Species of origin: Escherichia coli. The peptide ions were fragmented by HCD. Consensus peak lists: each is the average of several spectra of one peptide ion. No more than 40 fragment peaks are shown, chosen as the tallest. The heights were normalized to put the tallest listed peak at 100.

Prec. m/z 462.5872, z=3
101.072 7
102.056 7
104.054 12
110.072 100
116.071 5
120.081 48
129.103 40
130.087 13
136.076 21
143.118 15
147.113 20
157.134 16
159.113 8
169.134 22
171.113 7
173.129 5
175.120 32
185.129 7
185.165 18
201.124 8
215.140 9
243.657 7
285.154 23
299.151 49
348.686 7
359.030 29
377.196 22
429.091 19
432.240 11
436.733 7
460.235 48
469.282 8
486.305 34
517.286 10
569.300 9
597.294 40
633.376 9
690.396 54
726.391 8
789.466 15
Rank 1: RMTAHVGFPTLR, 0.99
Modified residues: none; Elemental formula: C61H100N20O15S; Calculated mass: 1384.7398 Da; Explained intensity: 62%; Backbone bonds with an ion: 6 of 11; Taxon: Escherichia coli; Residues the ladder does not order: R1-A4, P9-L11
Fragment annotation: 104.054 -> immonium M, 110.072 -> immonium H, 120.081 -> immonium F, 175.120 -> y1, 215.140 -> internal TL, 243.657 -> y4^2, 299.151 -> b5^2, 348.686 -> b6^2, 377.196 -> b7^2, 432.240 -> a4, 460.235 -> b4, 469.282 -> y4-NH3, 486.305 -> y4, 569.300 -> a5, 597.294 -> b5, 633.376 -> y5, 690.396 -> y6, 789.466 -> y7